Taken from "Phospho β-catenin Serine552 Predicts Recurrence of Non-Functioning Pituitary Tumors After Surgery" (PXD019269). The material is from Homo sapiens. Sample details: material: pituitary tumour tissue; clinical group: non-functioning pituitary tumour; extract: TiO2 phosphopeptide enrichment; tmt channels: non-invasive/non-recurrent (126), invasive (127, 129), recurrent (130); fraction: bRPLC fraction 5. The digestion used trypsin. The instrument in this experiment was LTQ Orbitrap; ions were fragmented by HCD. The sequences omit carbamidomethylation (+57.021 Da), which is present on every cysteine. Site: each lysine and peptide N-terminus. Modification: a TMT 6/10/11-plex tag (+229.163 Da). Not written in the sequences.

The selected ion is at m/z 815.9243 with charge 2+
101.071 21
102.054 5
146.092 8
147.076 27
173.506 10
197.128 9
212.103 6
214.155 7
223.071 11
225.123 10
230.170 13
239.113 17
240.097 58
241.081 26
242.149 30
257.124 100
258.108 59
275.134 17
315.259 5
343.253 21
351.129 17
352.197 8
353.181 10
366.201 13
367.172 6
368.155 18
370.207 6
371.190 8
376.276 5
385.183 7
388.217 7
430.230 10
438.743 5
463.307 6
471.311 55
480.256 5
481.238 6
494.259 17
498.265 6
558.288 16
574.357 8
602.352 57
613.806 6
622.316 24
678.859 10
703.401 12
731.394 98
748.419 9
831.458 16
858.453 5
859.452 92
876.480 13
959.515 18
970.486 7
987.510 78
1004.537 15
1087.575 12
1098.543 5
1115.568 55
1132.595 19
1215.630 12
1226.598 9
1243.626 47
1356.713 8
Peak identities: 147.076: y1 +Q, 275.134: y2 +Q, 388.217: y3 +L, 343.253: b1 +L, 471.311: b2 +Q, 602.352: b3 +M, 731.394: b4 +E, 859.452: b5 +Q, 987.510: b6 +Q, 1115.568: b7 +Q, 1243.626: b8 +Q, 1356.713: b9 +L, 257.124: y2-18, 258.108: y2-17, 370.207: y3-18, 371.190: y3-17, 498.265: y4-18, 970.486: b6-17, 1098.543: b7-17, 1226.598: b8-17, 315.259: a1, 574.357: a3, 703.401: a4, 831.458: a5, 959.515: a6, 1087.575: a7, 1215.630: a8, 214.155: int. QL-28, 242.149: int. QL, 385.183: int. QQQ, 101.071: Q immonium, 102.054: E immonium, 230.170: tag ion
Likeliest peptide: LQMEQQQQLQQ (99%)
PTMs: only the fixed ones
Precursor error: -0.4 ppm
Bond coverage: 10 of 10
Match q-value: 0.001
Taxon: Homo sapiens
Observed mass: 1629.834 Da
Order taken from the database: none